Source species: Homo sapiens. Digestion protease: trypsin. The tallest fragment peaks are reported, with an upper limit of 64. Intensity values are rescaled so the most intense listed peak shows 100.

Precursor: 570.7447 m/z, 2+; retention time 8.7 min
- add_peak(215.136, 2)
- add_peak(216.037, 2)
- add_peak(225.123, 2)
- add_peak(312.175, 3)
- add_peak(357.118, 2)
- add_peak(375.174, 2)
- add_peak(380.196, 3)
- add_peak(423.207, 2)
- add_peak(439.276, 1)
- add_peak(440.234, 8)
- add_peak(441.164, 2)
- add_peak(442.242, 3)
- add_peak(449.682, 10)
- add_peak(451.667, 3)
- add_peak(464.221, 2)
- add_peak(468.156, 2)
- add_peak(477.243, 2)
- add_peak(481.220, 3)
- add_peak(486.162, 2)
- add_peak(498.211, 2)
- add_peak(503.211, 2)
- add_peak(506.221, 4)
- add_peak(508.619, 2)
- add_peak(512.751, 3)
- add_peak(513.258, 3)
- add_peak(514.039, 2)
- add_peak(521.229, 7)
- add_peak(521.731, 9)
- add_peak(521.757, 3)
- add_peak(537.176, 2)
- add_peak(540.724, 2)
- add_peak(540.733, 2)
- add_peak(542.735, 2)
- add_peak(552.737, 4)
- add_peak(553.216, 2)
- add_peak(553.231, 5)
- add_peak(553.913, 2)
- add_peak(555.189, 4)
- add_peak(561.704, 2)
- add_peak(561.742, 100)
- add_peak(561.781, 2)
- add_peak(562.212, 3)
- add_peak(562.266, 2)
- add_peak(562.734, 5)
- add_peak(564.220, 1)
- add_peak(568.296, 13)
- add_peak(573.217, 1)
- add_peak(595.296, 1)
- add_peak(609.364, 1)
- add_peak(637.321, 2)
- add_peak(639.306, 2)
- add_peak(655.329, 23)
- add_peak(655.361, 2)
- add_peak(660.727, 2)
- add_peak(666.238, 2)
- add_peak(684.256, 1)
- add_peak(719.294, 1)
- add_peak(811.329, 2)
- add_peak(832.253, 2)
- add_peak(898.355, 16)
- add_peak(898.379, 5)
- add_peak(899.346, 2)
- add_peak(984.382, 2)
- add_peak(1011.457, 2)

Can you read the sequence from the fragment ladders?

Precursor m/z = 570.7447, charge = 2+, neutral mass = 1139.475 Da.

y ladder, read from the C-terminal end, beginning with water plus a proton (19.018):
y2 312.175: +293.157 = a mass that would fit H + R
y3 440.234: +128.059 = Q
y4 568.296: +128.062 = Q
y5 655.329: +87.033 = S
y6 898.355: +243.026 = Y(+79.97)
y7 1011.457: +113.102 = L/I
The gap from the last y ion to the whole peptide (MH+) is 129.03, which corresponds to E

Partial sequence: ELY[+79.9663]SQQ(293.157 Da). Each L may be isoleucine.

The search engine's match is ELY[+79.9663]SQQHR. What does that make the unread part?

293.157 = HR (calculated 293.160)
The whole peptide comes to 1139.476 Da, against 1139.475 measured.

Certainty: 99%
Fragment ions:
215.136: a_2
225.123: b_2-H2O
312.175: y_2
357.118: internal LY[+79.9663]
423.207: y_3-NH3
440.234: y_3
441.164: y_6-NH3 2+
449.682: y_6 2+
468.156: b_3-H2O
486.162: b_3
506.221: y_7 2+
521.757: precursor-H3PO4 2+
555.189: b_4-H2O
561.742: precursor-H2O 2+
568.296: y_4
637.321: y_5-H2O
655.329: y_5
898.355: y_6
1011.457: y_7